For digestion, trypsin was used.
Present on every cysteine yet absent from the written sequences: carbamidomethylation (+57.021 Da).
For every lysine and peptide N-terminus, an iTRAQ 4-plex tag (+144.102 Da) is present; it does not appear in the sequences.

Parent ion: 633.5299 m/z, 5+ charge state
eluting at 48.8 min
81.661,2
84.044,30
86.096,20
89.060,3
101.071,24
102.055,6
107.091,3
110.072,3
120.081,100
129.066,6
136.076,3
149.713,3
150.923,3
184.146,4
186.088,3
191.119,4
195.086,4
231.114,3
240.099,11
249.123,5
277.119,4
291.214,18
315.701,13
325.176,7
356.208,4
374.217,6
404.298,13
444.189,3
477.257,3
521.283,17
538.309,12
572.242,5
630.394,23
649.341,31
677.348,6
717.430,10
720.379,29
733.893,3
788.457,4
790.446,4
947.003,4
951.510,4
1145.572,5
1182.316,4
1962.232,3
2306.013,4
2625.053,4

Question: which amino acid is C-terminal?
Lysine (K)

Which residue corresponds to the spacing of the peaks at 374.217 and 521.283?
Peak-to-peak difference 147.066; matches phenylalanine (F), residue mass 147.068.

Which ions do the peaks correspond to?
ion	m/z
Imm-F	120.08
b5	649.34
Imm-E-H2O	84.04
b6	720.38
Imm-Q	101.07
y4	630.39
Imm-L/I	86.10
y1	291.21
b4	521.28
y2	404.30
y4²⁺	315.70
y5	717.43
y11²⁺	677.35
b3	374.22
Imm-E	102.06
internal TF	249.12
b3-H2O	356.21
y6	788.46
y7	951.51
y13²⁺	790.45
internal HG	195.09
y16²⁺	947.00
internal FE	277.12
Imm-H	110.07
internal TF-H2O	231.11
y12²⁺	733.89
internal GQ	186.09
Imm-Y	136.08

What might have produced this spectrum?
AGTFQAFEQFGQQLLAHGHYASPEIK
Conf.: firm
Alternatives: none

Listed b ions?
b3, b4, b5 and b6.